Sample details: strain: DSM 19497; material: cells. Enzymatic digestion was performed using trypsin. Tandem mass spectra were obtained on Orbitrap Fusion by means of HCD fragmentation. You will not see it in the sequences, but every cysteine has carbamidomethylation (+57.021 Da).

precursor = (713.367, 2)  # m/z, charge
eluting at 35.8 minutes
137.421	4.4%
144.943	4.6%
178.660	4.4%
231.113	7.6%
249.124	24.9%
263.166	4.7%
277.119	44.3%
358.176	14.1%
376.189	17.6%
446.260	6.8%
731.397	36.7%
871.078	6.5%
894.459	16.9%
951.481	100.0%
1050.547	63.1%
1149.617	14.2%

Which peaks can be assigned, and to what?
y4	446.26
y7	731.40
y8	894.46
y9	951.48
y10	1050.55
y11	1149.62
b2	277.12
b3	376.19
b3-H2O	358.18
a2	249.12

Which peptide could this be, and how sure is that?
EFVVGYGLDVAEK (99%)

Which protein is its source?
Hypoxanthine phosphoribosyltransferase (hpt, A0A0D8FUN1), residues 155 to 167.

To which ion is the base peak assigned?
Peak m/z 951.481 -> y9: the last 9 residues (GYGLDVAEK), charge 1+.